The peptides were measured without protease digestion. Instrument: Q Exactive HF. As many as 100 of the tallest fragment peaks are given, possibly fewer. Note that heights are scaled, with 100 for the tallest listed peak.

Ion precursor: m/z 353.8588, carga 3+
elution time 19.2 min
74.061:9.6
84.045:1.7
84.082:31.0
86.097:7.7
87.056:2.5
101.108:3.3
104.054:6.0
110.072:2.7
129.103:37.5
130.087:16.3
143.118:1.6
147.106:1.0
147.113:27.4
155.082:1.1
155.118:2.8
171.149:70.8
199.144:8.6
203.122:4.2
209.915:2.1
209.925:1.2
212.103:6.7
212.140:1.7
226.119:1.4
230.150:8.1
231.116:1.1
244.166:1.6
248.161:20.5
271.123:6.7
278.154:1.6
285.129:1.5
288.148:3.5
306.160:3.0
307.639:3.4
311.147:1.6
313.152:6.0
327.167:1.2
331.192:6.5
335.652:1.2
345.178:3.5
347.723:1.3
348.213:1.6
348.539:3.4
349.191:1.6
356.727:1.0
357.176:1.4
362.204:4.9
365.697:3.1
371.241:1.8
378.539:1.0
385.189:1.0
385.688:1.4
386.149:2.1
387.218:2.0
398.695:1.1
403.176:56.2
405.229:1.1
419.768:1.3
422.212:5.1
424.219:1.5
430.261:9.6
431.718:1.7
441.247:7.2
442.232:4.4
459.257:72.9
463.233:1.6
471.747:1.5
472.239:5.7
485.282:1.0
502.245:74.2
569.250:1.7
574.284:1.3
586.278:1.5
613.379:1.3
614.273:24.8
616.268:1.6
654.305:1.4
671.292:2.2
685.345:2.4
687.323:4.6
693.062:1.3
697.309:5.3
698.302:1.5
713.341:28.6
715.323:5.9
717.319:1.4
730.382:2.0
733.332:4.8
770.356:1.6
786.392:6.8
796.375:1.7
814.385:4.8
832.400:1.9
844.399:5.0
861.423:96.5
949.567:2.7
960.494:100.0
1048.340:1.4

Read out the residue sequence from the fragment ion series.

In neutral form, the 3+ precursor at m/z 353.8588 has a mass of 1058.555 Da.

y series, C-terminal residue first, counted from water plus a proton (19.018):
y1 147.113: +128.095 = K
y2 248.161: +101.048 = T
y3 362.204: +114.043 = N
y4 459.257: +97.053 = P
y5 574.284: +115.027 = D
y6 730.382: +156.098 = R
y7 861.423: +131.041 = M
y8 960.494: +99.071 = V
From the final y ion to the whole peptide (MH+): 99.07 = V

Result: VVMRDPNTK, 1058.554 Da (calculated).

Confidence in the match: 0.99
Peaks accounted for:
| m/z | ion |
|---|---|
| 960.494 | y8 |
| 861.423 | y7 |
| 502.245 | VMRD internal |
| 459.257 | y4 |
| 171.149 | a2 |
| 403.176 | MRD internal |
| 129.103 | y1-H2O |
| 84.082 | immonium K-NH3 |
| 147.113 | y1 |
| 248.161 | y2 |
| 130.087 | y1-NH3 |
| 74.061 | y1 2+ |
| 199.144 | b2 |
| 230.150 | y2-H2O |
| 441.247 | y4-H2O |
| 212.103 | PN internal |
| 104.054 | immonium M |
| 313.152 | PNT internal |
| 472.239 | y8-NH3 2+ |
| 422.212 | y7-H2O 2+ |
| 844.399 | y7-NH3 |
| 362.204 | y3 |
| 442.232 | y4-NH3 |
| 203.122 | VM-CO internal |
| 345.178 | y3-NH3 |
| 288.148 | MR internal |
| 101.108 | immonium K |
| 365.697 | y6 2+ |
| 87.056 | immonium N |
| 730.382 | y6 |
| 387.218 | VMR internal |
| 471.747 | y8-H2O 2+ |
| 574.284 | y5 |
| 231.116 | VM internal |